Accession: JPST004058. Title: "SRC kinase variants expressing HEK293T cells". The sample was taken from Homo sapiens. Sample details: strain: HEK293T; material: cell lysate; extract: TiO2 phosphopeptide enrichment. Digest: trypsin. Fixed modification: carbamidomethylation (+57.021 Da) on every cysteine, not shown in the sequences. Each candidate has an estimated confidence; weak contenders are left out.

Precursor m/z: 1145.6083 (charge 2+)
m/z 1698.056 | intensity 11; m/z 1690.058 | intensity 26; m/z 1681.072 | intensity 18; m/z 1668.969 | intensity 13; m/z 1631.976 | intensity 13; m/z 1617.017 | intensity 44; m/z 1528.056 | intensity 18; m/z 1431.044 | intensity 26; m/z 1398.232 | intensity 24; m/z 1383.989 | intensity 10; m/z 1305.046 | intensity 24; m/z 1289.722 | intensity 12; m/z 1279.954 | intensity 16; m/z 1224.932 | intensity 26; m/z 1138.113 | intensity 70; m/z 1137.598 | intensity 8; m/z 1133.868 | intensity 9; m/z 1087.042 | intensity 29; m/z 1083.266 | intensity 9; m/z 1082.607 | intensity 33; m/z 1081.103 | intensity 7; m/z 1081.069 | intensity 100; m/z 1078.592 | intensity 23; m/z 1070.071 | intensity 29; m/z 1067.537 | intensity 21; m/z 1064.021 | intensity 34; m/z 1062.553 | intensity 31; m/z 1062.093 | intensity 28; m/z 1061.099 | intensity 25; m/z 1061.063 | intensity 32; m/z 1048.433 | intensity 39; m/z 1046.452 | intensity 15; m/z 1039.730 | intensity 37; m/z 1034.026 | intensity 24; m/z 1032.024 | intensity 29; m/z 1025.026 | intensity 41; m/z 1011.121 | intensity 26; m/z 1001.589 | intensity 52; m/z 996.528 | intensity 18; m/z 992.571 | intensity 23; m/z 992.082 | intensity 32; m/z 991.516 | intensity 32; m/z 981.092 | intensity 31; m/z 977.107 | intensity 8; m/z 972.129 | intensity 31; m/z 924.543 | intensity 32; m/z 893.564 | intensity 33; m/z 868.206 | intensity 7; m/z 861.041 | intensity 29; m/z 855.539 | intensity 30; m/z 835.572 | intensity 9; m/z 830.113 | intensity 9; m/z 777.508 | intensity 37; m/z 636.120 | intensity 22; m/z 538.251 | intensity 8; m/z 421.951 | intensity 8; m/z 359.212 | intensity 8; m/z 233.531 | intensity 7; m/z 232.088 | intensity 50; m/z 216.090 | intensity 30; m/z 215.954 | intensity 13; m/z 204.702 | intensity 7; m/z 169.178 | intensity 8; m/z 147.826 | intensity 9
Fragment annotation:
| m/z | ion |
|---|---|
| 924.543 | y7 |
| 1067.537 | b12 |
Proposed sequence: TDIPAGPLGSSALGEKPITFYR (60%); something unlisted (40%)
Neutral mass: 2289.202 Da